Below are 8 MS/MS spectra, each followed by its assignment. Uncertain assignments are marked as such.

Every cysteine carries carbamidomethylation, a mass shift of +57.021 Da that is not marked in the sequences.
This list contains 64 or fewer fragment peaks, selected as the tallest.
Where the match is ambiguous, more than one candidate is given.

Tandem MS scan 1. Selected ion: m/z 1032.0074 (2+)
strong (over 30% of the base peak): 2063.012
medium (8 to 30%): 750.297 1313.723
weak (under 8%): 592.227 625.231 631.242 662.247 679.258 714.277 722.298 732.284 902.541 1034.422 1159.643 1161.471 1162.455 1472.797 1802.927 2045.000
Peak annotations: 902.541 is y7; 1159.643 is y9 +EQ; 1313.723 is y11 +PG; 1802.927 is y16; 592.227 is b5; 679.258 is b6 +S; 750.297 is b7 +A; 1161.471 is b11; 732.284 is b7-H2O; 722.298 is a7; 2063.012 is parent
Proposed peptide: METETSAPGEQPK(hib)FLGVR (very low)

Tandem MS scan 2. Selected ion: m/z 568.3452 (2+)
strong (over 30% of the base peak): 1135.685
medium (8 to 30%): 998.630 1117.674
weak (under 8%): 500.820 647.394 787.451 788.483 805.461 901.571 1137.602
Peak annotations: 788.483 is y7; 901.571 is y8 +I; 998.630 is y9 +P; 805.461 is b7; 787.451 is b7-H2O; 1135.685 is parent
Proposed peptide: HPITAK(hib)AIAK (low)

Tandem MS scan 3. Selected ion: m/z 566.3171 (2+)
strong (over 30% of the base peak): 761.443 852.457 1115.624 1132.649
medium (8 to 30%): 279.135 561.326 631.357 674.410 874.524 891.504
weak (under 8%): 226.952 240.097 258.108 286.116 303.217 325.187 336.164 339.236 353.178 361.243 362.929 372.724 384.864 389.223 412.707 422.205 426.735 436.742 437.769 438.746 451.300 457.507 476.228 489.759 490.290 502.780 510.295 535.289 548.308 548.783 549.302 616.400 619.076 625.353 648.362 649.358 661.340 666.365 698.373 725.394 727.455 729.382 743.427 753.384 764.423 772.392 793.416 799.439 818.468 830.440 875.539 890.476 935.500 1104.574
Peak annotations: 361.243 is y2 +K(hib)K; 490.290 is y3 +E; 561.326 is y4 +A; 674.410 is y5 +L; 761.443 is y6 +S; 874.524 is y7 +I; 437.769 is y7^2; 258.108 is b2 +EQ; 743.427 is y6-H2O; 240.097 is b2-H2O; 353.178 is b3-H2O; 753.384 is b7-H2O
Proposed peptide: EQISLAEK(hib)K (fairly high); or EQISLAEKK(hib) (very low)
The doubt is over which residue is modified.

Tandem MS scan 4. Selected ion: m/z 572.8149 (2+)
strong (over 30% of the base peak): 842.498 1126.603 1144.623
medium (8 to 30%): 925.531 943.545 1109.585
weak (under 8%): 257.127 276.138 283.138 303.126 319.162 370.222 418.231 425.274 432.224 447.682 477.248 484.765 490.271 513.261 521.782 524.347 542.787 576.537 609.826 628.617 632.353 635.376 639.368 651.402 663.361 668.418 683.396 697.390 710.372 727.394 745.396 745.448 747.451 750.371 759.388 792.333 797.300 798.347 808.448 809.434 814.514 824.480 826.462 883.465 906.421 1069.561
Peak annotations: 319.162 is y3 +DGK; 418.231 is y4 +V; 632.353 is y5 +K(hib); 745.448 is y6 +I; 842.498 is y7 +P; 943.545 is y8 +T; 303.126 is b3 +SNT; 513.261 is b5 +PI; 727.394 is b6 +K(hib); 826.462 is b7 +V; 824.480 is y7-H2O; 925.531 is y8-H2O; 710.372 is b6-NH3; 808.448 is b7-H2O; 809.434 is b7-NH3; 1144.623 is parent; 425.274 is int PIK(hib); 639.368 is int PIK(hib)VD
Proposed peptide: SNTPIK(hib)VDGK (fairly high)

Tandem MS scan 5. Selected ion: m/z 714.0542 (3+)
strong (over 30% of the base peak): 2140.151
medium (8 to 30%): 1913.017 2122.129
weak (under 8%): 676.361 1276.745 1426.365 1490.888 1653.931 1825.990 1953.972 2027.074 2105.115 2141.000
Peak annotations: 1276.745 is y11; 1490.888 is y12 +K(hib); 1653.931 is y13 +Y; 1825.990 is y15 +GD; 1913.017 is y16 +S; 2027.074 is y17 +N; 676.361 is y17^3; 2140.151 is parent
Proposed peptide: LNSGDYK(hib)TIHLSSIRPPR (very low)

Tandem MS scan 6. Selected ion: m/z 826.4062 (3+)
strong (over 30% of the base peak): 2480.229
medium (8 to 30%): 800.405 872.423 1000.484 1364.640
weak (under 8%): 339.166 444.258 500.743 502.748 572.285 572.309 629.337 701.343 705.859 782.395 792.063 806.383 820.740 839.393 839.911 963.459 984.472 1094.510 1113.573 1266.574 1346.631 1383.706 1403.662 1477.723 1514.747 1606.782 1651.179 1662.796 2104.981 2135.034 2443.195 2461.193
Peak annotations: 444.258 is y4; 572.309 is y5 +Q; 629.337 is y6 +G; 872.423 is y9 +GGE; 1000.484 is y10 +Q; 500.743 is y10^2; 1113.573 is y11 +I; 1383.706 is y14 +GNV; 1514.747 is y15 +M; 839.393 is y16^2 +Y; 572.285 is b4; 701.343 is b5 +E; 800.405 is b6 +V; 963.459 is b7 +Y; 1094.510 is b8 +M; 1364.640 is b11 +GNV; 1477.723 is b12 +I; 1662.796 is b14 +QG; 2104.981 is b19; 782.395 is b6-H2O; 1346.631 is b11-H2O; 820.740 is parent-NH3^3
Proposed peptide: EEVK(hib)EVYMGNVIQGGEGQAPTR (low)

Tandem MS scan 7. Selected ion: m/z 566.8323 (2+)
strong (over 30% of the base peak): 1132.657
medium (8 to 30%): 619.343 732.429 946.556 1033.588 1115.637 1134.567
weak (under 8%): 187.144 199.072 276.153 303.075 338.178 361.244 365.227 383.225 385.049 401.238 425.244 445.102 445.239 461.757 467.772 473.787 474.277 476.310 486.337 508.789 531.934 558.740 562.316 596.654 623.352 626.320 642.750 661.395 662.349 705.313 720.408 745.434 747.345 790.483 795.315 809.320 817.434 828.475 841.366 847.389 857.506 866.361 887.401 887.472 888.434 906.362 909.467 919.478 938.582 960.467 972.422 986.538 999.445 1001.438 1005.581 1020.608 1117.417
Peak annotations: 276.153 is y2 +EK; 619.343 is y5 +FPV; 732.429 is y6 +I; 946.556 is y7 +K(hib); 473.787 is y7^2; 1033.588 is y8 +S; 401.238 is b3 +VSK(hib); 661.395 is b5 +IF; 857.506 is b7 +PV; 986.538 is b8 +E; 508.789 is y8-NH3^2; 383.225 is b3-H2O; 1132.657 is parent
Proposed peptide: VSK(hib)IFPVEK (fairly high)

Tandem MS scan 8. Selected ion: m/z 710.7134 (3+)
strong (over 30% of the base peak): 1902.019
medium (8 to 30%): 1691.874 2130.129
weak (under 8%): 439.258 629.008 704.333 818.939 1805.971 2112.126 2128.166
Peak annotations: nothing assigned
Proposed peptide: none found

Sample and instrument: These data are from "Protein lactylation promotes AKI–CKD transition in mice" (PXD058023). Species: Mus musculus. Digestion of the proteins employed trypsin. Acquisition was done on timsTOF Pro. Where isotope peaks gave a fragment's charge, it was converted to its singly charged m/z.